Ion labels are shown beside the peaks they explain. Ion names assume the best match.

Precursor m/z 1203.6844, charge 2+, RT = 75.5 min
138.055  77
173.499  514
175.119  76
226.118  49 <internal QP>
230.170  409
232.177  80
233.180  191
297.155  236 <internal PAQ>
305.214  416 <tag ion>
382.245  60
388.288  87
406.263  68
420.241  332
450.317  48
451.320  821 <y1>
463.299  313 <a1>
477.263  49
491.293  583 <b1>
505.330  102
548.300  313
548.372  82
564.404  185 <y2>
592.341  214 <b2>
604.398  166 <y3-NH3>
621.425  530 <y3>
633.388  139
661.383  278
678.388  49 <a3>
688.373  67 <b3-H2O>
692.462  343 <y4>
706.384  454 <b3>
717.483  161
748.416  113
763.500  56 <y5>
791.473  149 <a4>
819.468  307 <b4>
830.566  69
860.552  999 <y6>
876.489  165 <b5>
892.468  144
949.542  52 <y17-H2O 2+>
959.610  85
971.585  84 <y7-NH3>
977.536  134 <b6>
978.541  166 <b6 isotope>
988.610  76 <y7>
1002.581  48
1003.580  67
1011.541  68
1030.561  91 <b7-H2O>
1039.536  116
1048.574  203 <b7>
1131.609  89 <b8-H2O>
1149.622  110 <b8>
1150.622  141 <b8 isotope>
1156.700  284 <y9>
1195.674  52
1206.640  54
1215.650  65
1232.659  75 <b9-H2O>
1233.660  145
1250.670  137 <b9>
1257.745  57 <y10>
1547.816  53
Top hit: [TMTpro]-WTNLGTATTPAQPAAGLK[TMTpro] (99%)
Mods: a TMTpro tag on the N-terminus and a TMTpro tag on K18; Mass error: -0.9 ppm; Share of listed intensity explained: 65%; Backbone bonds with an ion: 16 of 17; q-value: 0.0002; Source protein: Amyloid beta A4 precursor protein-binding family B member 1-interacting protein (Apbb1ip, A0ABK0L790); Position in protein: 451-468; Taxon: Rattus norvegicus; Precursor neutral mass: 2405.354 Da; Order not shown by the fragments: P10-A11

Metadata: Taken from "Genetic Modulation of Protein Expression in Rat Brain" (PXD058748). The specimen is from Rattus norvegicus. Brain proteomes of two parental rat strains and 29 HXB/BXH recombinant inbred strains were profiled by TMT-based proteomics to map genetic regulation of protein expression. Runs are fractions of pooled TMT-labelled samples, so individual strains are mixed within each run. Sample details: material: whole brain. The protein sample was treated with trypsin for digestion. Precursors were fragmented using HCD; instrument: Orbitrap Fusion.